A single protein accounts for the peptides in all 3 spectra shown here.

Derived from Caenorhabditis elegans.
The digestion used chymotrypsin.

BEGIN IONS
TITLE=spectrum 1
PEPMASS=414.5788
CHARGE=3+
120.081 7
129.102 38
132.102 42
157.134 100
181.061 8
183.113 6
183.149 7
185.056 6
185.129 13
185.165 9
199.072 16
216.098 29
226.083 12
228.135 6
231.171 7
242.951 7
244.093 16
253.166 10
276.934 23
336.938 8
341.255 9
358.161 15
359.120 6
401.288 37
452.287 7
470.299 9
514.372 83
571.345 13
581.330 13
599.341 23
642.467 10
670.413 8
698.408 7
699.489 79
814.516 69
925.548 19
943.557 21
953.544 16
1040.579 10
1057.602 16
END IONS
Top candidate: AINEDGKIRIL
Certainty: very strong
Ions assigned: 157.134 [a2], 514.372 [y4], 699.489 [y6], 814.516 [y7], 132.102 [y1], 401.288 [y3], 216.098 [int NE-CO], 943.557 [y8], 925.548 [y8-H2O], 244.093 [int NE], 1057.602 [y9], 185.129 [b2], 226.083 [int NE-H2O], 642.467 [y5], 1040.579 [y9-NH3], 359.120 [int NED], 228.135 [int IN]

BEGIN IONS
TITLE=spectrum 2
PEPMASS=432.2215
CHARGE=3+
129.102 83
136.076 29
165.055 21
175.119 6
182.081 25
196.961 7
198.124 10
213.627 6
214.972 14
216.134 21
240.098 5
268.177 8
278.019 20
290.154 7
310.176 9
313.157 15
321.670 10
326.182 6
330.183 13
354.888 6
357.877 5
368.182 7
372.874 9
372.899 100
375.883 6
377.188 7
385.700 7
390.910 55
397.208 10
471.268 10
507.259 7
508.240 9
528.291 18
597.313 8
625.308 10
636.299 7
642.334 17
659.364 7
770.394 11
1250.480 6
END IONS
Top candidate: KRGEGNQQSKY
Certainty: very strong
Ions assigned: 136.076 [Imm-Y], 182.081 [y1], 528.291 [b5], 642.334 [b6], 313.157 [b6-NH3 2+], 770.394 [b7], 321.670 [b6 2+], 625.308 [b6-NH3], 397.208 [y3], 471.268 [b4], 310.176 [y2], 508.240 [y4-NH3], 268.177 [b2-NH3], 385.700 [b7 2+], 377.188 [b7-NH3 2+], 507.259 [y4-H2O], 636.299 [y5-NH3]

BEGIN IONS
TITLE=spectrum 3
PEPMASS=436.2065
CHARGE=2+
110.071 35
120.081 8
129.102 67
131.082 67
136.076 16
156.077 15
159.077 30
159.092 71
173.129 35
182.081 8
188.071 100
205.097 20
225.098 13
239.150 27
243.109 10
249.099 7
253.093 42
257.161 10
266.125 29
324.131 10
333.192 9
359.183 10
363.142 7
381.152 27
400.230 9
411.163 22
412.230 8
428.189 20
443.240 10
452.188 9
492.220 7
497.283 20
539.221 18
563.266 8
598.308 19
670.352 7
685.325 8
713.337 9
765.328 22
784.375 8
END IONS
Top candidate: SADHQKW
Certainty: very strong
Ions assigned: 159.092 [Imm-W], 131.082 [a2], 110.071 [Imm-H], 159.077 [b2], 381.152 [int DHQ], 411.163 [b4], 205.097 [y1], 598.308 [y4], 539.221 [b5], 443.240 [y3-H2O], 324.131 [int ADH], 333.192 [y2], 713.337 [y5], 452.188 [int ADHQ], 784.375 [y6]

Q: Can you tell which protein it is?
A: tRNA (guanine(26)-N(2))-dimethyltransferase (trm-1, Q23270).

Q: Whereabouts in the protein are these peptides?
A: SADHQKW (58-64), AINEDGKIRIL (85-95), KRGEGNQQSKY (299-309).

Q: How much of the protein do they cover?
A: They cover 29 of 526 residues (6%).